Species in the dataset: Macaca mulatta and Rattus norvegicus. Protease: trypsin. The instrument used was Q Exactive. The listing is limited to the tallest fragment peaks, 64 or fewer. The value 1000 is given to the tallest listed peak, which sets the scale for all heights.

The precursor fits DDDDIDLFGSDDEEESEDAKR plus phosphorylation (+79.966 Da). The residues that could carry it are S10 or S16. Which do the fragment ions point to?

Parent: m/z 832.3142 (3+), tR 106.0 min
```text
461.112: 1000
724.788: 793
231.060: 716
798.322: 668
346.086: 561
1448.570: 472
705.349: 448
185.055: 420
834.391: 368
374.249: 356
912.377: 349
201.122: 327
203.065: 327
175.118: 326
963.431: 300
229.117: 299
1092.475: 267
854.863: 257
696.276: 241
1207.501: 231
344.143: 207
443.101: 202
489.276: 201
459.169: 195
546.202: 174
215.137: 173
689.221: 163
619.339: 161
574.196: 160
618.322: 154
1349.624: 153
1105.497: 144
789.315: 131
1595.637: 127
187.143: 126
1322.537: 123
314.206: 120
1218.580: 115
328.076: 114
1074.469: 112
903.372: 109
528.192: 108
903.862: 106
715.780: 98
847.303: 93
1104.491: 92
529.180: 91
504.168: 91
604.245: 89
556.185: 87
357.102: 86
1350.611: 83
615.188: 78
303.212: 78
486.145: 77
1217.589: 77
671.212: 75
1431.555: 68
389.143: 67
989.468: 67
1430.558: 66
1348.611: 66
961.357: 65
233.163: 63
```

The site is S10, and the peptide is written DDDDIDLFGS(ph)DDEEESEDAKR. S10 fits y6 at 705.349, y7 at 834.391 and y8 at 963.431; the alternative, S16, fails to.

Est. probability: 99%
Fragment ions:
- 175.12: y1
- 201.12: DI-CO internal
- 203.07: a2
- 229.12: DI internal
- 231.06: b2
- 303.21: y2
- 328.08: b3-H2O
- 344.14: DDI internal
- 346.09: b3
- 374.25: y3
- 443.10: b4-H2O
- 459.17: DDDI internal
- 461.11: b4
- 489.28: y4
- 546.20: a5
- 556.19: b5-H2O
- 574.20: b5
- 618.32: y5
- 671.21: b6-H2O
- 689.22: b6
- 696.28: y12-H3PO4^2
- 705.35: y6
- 724.79: y13-H3PO4^2
- 798.32: y14-H3PO4^2
- 834.39: y7
- 847.30: y14^2
- 854.86: y15-H3PO4^2
- 912.38: y16-H3PO4^2
- 961.36: y16^2
- 963.43: y8
- 1074.47: y9-H2O
- 1092.48: y9
- 1207.50: y10
- 1322.54: y11
- 1448.57: y13-H3PO4
- 1595.64: y14-H3PO4